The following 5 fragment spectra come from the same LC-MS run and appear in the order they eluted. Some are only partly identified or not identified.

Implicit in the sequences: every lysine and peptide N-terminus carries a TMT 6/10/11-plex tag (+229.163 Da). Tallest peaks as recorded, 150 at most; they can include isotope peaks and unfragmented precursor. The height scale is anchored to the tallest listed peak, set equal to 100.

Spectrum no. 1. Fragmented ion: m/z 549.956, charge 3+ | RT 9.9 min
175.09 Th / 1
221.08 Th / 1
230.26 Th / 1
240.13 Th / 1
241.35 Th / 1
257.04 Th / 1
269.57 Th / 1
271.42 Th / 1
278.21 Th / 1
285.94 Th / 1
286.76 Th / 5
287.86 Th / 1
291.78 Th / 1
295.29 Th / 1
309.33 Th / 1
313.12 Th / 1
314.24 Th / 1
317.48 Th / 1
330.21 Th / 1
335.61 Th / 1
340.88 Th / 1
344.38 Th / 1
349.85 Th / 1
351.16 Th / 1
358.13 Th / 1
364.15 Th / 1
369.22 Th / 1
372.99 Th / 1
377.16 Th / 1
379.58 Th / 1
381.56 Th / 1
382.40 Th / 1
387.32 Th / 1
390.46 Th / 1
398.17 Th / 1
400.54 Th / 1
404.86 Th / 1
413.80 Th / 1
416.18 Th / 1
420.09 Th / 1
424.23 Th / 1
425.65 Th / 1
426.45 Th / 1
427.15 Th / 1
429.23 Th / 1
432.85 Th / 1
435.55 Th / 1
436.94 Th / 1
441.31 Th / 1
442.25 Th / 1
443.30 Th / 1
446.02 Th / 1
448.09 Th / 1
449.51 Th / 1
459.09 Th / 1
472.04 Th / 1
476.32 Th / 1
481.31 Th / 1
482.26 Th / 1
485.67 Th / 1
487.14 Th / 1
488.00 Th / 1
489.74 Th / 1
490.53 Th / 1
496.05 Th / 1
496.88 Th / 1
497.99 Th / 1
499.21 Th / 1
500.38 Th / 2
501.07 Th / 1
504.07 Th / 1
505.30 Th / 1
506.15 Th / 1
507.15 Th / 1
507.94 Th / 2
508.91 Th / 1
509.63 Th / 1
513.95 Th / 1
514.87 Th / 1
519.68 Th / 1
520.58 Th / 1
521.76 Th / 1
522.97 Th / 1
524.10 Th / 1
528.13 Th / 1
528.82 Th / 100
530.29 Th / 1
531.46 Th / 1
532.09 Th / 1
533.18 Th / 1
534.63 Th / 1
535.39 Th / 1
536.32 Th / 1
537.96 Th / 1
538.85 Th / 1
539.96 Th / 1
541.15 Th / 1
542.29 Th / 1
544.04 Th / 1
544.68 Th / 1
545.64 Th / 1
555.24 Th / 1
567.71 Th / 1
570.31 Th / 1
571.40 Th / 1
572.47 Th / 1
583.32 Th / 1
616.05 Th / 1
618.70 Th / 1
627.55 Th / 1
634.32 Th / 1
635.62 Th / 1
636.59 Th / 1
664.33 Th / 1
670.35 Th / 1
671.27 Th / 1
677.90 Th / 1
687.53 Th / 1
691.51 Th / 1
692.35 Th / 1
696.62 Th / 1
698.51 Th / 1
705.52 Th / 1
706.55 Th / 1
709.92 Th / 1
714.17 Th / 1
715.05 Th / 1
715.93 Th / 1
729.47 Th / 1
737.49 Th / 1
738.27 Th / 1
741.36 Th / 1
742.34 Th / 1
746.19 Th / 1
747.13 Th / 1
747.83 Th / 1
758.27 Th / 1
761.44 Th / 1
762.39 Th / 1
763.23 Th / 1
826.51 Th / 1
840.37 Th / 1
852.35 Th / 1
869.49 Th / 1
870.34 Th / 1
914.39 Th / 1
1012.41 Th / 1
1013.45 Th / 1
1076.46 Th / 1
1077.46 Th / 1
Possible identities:
1. M[Oxidation]QEQQADLQRR: 0.60
Explained peaks:
286.76	y4^2+

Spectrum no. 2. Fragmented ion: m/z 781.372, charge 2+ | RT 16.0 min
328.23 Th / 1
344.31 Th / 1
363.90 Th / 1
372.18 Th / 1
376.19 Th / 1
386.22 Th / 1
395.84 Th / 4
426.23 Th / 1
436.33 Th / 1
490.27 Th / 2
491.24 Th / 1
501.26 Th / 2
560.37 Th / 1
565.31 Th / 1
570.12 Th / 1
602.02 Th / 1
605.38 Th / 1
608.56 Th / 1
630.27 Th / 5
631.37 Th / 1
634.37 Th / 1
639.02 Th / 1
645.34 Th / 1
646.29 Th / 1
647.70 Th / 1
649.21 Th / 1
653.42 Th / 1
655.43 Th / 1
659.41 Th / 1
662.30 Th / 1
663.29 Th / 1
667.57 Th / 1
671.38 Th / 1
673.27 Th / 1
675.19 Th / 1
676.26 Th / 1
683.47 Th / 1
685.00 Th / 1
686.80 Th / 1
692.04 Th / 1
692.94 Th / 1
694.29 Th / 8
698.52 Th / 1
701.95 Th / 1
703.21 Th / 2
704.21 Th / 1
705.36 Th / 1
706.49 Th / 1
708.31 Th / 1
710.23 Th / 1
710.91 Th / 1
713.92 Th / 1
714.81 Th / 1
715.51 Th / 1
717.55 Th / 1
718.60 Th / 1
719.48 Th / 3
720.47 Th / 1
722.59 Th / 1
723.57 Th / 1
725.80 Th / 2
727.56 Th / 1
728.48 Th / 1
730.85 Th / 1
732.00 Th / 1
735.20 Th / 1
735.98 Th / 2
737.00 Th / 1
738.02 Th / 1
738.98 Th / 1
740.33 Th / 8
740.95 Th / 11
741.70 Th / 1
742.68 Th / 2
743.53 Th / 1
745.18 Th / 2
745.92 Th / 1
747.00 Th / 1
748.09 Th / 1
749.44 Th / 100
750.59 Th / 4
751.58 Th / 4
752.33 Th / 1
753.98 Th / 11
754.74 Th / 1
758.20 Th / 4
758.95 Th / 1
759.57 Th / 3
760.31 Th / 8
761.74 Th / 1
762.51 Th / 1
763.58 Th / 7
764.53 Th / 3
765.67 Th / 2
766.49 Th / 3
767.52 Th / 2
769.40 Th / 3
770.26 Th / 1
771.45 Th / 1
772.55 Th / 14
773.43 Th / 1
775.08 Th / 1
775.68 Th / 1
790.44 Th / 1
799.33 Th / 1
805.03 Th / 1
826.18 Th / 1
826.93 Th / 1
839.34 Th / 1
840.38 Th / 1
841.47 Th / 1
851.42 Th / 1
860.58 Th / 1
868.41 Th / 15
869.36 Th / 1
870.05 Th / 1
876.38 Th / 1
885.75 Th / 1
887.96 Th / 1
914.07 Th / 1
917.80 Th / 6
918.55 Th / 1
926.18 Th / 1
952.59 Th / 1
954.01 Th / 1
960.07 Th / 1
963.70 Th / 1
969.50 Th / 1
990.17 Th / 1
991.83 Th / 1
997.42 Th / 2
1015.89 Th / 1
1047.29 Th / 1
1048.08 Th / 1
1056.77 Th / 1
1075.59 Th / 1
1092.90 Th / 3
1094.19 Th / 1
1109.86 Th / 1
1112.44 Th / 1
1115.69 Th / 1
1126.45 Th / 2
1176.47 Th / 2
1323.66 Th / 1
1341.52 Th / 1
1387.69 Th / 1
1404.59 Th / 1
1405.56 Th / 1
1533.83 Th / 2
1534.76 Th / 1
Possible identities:
1. RGYFDEEM[Oxidation]NR: 0.90
Explained peaks:
694.29	y5
772.55	p-H2O^2+
868.41	b5
869.36	b5 isotope

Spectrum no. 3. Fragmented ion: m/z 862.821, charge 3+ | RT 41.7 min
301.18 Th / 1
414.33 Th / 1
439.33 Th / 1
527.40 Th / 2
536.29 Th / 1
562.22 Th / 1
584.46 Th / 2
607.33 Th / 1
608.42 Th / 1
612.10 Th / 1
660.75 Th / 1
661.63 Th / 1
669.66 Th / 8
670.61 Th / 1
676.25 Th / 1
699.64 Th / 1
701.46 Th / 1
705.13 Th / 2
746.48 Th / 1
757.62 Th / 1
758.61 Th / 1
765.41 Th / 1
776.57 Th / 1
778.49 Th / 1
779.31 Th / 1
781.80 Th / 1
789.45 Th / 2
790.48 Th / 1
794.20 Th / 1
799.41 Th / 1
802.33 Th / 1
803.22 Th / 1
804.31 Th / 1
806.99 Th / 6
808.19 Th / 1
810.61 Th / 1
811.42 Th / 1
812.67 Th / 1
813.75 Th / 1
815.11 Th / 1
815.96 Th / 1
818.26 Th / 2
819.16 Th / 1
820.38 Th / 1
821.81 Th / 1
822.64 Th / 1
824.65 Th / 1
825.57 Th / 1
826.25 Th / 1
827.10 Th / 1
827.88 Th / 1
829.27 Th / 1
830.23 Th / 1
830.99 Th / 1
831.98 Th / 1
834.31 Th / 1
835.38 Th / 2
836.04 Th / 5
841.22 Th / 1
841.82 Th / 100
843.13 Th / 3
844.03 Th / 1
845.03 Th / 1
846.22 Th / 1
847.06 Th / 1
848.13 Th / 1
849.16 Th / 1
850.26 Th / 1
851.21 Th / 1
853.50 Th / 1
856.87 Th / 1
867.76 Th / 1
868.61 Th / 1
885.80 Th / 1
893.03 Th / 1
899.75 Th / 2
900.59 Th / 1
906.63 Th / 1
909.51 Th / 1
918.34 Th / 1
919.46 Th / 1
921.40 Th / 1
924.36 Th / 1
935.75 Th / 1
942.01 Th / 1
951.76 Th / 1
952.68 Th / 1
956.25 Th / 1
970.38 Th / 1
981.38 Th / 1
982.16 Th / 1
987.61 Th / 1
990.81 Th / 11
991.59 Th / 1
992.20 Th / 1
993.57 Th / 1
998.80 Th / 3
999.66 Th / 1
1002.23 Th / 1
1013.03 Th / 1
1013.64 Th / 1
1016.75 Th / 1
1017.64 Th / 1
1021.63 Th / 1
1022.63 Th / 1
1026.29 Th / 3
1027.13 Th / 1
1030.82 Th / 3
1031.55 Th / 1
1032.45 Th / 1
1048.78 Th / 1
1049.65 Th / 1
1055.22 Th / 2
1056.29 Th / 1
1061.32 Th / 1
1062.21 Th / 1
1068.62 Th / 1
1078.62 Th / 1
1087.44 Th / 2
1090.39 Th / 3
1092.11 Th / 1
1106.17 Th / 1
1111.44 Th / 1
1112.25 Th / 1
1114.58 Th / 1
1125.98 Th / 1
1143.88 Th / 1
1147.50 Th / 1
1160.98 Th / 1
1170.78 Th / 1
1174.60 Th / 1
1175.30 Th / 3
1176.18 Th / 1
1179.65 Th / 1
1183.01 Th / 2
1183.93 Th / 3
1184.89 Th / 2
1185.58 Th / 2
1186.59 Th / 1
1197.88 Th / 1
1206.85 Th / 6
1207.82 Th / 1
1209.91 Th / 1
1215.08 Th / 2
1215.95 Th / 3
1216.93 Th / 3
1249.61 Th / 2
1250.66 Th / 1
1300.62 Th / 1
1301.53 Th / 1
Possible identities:
1. ALLGPALKDAM[Oxidation]LELNASNDR: 0.90
Explained peaks:
669.66	b9^2+
789.45	y7
790.48	y7 isotope
899.75	b13^2+
1030.82	y17^2+
1206.85	b19^2+
1249.61	y11
1250.66	y11 isotope

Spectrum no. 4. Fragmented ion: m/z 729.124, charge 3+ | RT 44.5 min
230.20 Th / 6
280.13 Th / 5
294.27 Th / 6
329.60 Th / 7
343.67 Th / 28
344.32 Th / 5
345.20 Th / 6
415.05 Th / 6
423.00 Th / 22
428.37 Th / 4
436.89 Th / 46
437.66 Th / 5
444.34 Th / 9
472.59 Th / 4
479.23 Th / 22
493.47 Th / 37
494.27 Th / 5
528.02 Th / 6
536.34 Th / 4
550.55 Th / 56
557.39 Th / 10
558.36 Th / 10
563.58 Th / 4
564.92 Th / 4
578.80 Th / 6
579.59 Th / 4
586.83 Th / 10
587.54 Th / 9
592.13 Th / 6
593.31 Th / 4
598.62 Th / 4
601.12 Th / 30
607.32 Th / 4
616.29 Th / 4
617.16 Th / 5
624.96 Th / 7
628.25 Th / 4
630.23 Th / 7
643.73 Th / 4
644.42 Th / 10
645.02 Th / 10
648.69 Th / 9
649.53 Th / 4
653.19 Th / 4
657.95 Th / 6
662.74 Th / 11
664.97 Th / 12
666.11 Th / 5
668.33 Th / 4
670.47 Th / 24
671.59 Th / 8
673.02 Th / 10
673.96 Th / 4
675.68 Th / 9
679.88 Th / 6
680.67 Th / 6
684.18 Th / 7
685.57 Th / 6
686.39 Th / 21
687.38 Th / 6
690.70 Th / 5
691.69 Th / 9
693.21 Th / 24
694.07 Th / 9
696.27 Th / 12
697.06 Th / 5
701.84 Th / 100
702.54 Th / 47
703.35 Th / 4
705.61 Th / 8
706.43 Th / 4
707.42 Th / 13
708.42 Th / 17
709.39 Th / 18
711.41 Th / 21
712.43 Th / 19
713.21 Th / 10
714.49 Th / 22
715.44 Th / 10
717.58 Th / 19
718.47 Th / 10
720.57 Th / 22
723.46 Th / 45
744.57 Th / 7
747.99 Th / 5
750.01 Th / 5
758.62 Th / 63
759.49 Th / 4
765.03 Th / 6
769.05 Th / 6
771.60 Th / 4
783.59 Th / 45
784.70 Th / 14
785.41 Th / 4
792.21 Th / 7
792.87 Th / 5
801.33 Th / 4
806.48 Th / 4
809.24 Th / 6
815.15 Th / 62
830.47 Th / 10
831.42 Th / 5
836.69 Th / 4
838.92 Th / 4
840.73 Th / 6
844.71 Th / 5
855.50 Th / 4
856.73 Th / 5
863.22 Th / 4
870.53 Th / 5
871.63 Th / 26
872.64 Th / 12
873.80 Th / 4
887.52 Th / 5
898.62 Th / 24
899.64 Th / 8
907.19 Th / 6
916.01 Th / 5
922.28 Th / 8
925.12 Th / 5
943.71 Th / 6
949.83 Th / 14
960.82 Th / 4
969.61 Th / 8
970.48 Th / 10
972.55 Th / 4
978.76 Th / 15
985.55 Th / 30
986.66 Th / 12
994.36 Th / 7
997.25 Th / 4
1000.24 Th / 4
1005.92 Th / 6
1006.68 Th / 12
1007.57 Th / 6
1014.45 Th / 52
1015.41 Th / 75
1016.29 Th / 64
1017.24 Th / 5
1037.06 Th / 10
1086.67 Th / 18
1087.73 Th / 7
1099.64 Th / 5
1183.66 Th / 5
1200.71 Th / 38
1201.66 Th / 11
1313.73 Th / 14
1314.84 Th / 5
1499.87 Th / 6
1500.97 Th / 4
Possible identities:
1. KVWINTSDIILVGLR: 0.99
Explained peaks:
343.67	b2^2+
345.20	y3
436.89	b3^2+
444.34	y4
493.47	y9^2+ or b4^2+
550.55	b5^2+
557.39	y5
587.54	b1
601.12	y11^2+ or b6^2+
644.42	b7^2+
670.47	y6
671.59	y6 isotope
686.39	b2
687.38	b2 isotope
701.84	b8^2+
723.46	p-H2O^3+
758.62	b9^2+
783.59	y7
784.70	y7 isotope
815.15	b10^2+
871.63	b11^2+
898.62	y8
899.64	y8 isotope
949.83	b13^2+
985.55	y9
986.66	y9 isotope
1086.67	y10
1087.73	y10 isotope
1099.64	b5
1200.71	y11 or b6
1313.73	y12
1314.84	y12 isotope
1499.87	y13
1500.97	y13 isotope

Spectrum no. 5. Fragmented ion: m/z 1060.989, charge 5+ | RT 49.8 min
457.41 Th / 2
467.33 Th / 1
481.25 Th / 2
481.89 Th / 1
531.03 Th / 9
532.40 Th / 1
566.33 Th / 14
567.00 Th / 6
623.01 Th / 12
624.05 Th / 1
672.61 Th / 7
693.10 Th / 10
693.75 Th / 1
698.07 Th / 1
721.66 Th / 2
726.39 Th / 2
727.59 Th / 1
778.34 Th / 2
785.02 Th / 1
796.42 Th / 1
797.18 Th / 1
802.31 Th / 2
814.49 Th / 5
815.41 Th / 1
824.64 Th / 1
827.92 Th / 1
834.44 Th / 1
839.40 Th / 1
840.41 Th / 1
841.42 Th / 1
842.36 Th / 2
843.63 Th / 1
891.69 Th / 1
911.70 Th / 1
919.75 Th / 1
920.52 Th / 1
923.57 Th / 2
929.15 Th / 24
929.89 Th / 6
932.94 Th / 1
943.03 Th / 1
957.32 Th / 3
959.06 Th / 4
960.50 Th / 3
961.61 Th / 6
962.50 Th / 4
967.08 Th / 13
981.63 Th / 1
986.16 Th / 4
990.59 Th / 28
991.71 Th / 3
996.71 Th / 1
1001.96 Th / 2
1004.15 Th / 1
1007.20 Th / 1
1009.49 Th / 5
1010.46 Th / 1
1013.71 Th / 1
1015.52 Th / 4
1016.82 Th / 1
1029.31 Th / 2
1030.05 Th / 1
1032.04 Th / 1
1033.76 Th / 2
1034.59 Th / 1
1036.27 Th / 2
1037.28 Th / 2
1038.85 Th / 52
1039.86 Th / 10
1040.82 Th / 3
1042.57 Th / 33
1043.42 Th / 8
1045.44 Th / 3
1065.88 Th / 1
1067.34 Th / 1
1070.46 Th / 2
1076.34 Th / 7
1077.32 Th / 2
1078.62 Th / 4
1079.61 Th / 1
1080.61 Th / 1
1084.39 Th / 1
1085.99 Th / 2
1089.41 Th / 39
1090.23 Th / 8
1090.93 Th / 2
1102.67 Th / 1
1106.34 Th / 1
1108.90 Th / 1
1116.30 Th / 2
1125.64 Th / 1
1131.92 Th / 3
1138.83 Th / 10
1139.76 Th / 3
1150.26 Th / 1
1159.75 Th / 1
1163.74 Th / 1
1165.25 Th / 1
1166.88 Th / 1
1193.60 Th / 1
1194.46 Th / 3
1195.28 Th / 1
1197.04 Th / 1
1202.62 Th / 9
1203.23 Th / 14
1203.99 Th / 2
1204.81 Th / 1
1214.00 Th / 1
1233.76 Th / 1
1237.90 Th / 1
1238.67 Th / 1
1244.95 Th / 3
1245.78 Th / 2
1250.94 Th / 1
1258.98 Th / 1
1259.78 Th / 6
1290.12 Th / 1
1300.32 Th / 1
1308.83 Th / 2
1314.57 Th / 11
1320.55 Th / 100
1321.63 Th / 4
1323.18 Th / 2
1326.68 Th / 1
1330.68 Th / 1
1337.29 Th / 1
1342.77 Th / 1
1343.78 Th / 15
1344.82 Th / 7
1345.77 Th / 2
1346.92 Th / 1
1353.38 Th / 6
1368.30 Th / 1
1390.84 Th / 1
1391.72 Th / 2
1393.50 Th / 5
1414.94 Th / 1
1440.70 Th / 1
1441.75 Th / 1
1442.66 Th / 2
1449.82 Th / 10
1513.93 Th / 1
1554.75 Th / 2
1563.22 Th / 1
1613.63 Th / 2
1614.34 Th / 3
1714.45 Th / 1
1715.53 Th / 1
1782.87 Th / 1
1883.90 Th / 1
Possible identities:
1. NIPPYFVALVPQEEELDDQKIQVTPPGFQLVFLPFADDKR: 0.90
Explained peaks:
457.41	b2
531.03	b7^2+
566.33	b8^2+
623.01	b9^2+
814.49	b5
815.41	b5 isotope
959.06	y21^3+
961.61	b6
1038.85	y16^2+
1042.57	b7-H2O
1043.42	b7-H2O isotope
1089.41	y17^2+
1138.83	y18^2+
1202.62	y19^2+
1343.78	b10
1344.82	b10 isotope
1613.63	b24^2+

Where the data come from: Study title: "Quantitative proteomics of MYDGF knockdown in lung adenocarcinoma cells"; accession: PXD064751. The biological material was derived from Homo sapiens. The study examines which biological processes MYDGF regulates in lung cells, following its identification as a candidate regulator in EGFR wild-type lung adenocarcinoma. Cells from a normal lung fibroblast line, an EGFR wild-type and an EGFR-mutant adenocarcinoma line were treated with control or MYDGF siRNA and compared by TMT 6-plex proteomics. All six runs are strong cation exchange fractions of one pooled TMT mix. The enzyme used for digestion was trypsin. Fragmentation was carried out by CID, with Orbitrap Fusion Lumos as the instrument. The fragment scans are low resolution (about ±0.5 m/z).